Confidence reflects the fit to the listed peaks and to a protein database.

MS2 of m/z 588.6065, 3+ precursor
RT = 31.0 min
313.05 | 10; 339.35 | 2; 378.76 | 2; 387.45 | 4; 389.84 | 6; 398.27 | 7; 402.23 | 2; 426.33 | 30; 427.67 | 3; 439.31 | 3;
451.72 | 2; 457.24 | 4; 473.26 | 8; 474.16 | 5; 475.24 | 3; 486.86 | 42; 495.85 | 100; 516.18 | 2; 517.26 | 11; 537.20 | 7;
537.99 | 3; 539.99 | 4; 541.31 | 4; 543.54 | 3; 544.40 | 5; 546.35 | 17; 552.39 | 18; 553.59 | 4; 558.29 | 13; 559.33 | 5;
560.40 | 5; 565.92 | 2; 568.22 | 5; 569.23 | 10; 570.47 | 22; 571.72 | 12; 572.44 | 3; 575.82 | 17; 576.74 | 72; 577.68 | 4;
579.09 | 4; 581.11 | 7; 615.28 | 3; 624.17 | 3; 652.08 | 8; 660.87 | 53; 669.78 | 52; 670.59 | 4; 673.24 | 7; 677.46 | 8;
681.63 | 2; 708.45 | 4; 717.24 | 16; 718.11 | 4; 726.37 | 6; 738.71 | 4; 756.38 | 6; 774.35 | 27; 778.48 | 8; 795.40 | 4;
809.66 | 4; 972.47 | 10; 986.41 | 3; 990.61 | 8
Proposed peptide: AGALIC[+57.0215]STPDTC[+57.0215]DNIR
P(correct): 0.99
Runners-up: none in contention
Precursor mass error: -0.1 ppm
Share of listed intensity explained: 55%
Measured neutral mass: 1762.798 Da
Assigned peaks:
| m/z | ion |
|---|---|
| 313.05 | b4 |
| 402.23 | y3 |
| 426.33 | b5 |
| 486.86 | y8-H2O++ |
| 495.85 | y8++ |
| 517.26 | y4 |
| 546.35 | y9++ |
| 558.29 | a6 |
| 660.87 | y11-H2O++ |
| 669.78 | y11++ |
| 677.46 | y5 |
| 717.24 | y12-H2O++ |
| 726.37 | y12++ |
| 774.35 | b8 |
| 778.48 | y6 |
| 972.47 | y8-H2O |
| 986.41 | b10 |

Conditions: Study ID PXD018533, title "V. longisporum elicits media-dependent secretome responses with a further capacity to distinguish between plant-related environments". The sample under study is from Verticillium longisporum. Recorded for this sample: strain: Vl43; material: culture supernatant (exoproteome); medium: simulated xylem medium; time: 4 days in test medium after 4 days pre-culture. Proteins were cut into peptides with trypsin. Fragmentation: CID; instrument: LTQ Orbitrap Velos. Low-resolution MS/MS; allow 0.5 m/z on fragment masses.